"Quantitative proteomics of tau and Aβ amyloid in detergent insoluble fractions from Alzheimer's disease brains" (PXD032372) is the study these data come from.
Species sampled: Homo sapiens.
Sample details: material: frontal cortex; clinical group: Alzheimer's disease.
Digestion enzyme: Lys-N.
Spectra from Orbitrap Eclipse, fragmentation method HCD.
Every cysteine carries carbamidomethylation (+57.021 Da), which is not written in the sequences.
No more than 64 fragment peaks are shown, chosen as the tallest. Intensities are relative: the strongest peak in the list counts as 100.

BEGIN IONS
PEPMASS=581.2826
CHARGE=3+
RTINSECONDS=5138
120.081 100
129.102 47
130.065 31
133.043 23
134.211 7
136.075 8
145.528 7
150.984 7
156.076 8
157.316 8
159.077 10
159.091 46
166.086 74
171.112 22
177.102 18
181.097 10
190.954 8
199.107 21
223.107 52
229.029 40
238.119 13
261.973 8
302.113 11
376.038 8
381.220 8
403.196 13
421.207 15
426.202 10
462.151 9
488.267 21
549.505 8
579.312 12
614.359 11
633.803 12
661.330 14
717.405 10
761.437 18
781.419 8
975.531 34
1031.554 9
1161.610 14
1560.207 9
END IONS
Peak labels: y1 +F = 166.086; y2 +G = 223.107; y4 +PT = 421.207; b5 = 614.359; b6 +F = 761.437; b6^2+ = 381.220; b8 +VD = 975.531; b8^2+ = 488.267; b9 +W = 1161.610; b10^2+ +C = 661.330; y4-H2O = 403.196; int(TG) = 159.077; int(PT-CO) = 171.112; int(PT-H2O) = 181.097; int(PT) = 199.107; int(DW) = 302.113; immonium F = 120.081; immonium C(cam) = 133.043; immonium W = 159.091
Plausible peptides:
1. KRSIQ(+0.98)FVDWCPTGF: highly likely
Modifications: deamidation on Q5; Formula: C80H116N20O22S; Monoisotopic mass: 1740.8294 Da; Precursor error: -2.0 ppm; Intensity explained: 63%; Cleavages seen: 7 of 13; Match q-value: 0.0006; Order not fixed by the main ion series: K1-Q5, V7-D8, P11-T12